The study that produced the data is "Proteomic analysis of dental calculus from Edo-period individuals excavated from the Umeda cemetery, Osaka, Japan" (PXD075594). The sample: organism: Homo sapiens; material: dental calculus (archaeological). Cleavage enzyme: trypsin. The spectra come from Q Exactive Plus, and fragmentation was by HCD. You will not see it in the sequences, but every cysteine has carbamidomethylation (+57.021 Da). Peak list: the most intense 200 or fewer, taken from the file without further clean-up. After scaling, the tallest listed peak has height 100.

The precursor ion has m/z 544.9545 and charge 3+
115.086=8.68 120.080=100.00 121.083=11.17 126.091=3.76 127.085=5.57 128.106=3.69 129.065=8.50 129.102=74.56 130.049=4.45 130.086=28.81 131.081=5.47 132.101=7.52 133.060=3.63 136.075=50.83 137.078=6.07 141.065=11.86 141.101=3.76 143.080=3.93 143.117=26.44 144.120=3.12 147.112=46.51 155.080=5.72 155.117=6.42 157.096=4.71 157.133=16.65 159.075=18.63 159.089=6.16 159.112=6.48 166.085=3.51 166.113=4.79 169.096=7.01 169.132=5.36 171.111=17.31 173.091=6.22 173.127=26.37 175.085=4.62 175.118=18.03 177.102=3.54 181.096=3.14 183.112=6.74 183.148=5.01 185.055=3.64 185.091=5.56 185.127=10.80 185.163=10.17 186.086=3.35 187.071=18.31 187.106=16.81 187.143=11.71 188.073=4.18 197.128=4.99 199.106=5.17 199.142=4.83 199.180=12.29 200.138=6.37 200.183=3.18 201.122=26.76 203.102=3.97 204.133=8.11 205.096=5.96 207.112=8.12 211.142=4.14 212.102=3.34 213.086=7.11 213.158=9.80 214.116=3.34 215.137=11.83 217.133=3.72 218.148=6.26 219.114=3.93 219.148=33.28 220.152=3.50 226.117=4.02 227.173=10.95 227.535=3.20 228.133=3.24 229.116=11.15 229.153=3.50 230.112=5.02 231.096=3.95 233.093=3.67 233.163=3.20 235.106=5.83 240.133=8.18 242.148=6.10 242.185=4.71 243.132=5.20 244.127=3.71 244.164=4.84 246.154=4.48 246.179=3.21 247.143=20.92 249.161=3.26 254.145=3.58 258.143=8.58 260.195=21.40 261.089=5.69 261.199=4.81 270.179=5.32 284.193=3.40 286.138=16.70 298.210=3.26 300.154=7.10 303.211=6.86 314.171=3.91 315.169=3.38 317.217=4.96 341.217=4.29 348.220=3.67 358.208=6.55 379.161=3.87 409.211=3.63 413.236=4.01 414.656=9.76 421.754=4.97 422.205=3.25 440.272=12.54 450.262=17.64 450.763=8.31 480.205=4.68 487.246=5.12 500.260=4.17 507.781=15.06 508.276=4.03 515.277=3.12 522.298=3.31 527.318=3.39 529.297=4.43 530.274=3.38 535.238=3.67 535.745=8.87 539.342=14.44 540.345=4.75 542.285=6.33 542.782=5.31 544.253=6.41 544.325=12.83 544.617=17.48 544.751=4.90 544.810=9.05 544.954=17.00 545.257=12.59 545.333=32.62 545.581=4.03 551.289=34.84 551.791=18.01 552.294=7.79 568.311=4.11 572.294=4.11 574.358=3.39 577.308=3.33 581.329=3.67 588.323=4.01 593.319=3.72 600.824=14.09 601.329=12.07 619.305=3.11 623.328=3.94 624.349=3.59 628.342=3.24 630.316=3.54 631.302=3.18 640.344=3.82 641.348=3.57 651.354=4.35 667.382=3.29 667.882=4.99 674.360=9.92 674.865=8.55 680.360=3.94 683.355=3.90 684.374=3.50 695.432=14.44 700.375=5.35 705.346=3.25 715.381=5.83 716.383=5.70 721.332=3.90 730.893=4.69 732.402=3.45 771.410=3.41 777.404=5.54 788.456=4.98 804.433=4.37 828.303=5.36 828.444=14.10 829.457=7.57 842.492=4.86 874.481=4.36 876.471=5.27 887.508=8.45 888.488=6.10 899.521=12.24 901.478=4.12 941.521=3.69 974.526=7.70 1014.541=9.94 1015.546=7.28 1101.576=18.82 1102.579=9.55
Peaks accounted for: 147.112 (y1 +K) | 303.211 (y2 +R) | 440.272 (y3 +H) | 539.342 (y4 +V) | 270.179 (y4(2+)) | 695.432 (y6 +GV) | 348.220 (y6(2+)) | 842.492 (y7 +F) | 421.754 (y7(2+)) | 899.521 (y8 +G) | 450.262 (y8(2+)) | 1014.541 (y9 +D) | 507.781 (y9(2+)) | 1101.576 (y10 +S) | 551.289 (y10(2+)) | 600.824 (y11(2+) +V) | 674.360 (y12(2+) +F) | 187.071 (b2 +AD) | 286.138 (b3 +V) | 619.305 (b6 +FVS) | 129.102 (y1-H2O) | 130.086 (y1-NH3) | 413.236 (y7-NH3(2+)) | 542.285 (y10-H2O(2+)) | 715.381 (y13-NH3(2+)) | 159.075 (a2) | 258.143 (a3) | 544.954 (parent(3+)) | 120.080 (immonium F) | 121.083 (immonium F isotope) | 188.073 (b2 isotope) | 450.763 (y8(2+) isotope) | 540.345 (y4 isotope) | 542.782 (y10-H2O(2+) isotope) | 551.791 (y10(2+) isotope) | 552.294 (y10(2+) 2nd isotope) | 601.329 (y11(2+) isotope) | 674.865 (y12(2+) isotope) | 1015.546 (y9 isotope) | 1102.579 (y10 isotope)
Assignment: ADVFVSDGFGVVHRK
Conf.: 99%
Mods: none
Matched intensity: 37%
Cleavages seen: 12 of 14
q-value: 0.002
Residues the ladder does not order: A1-D2, G10-V11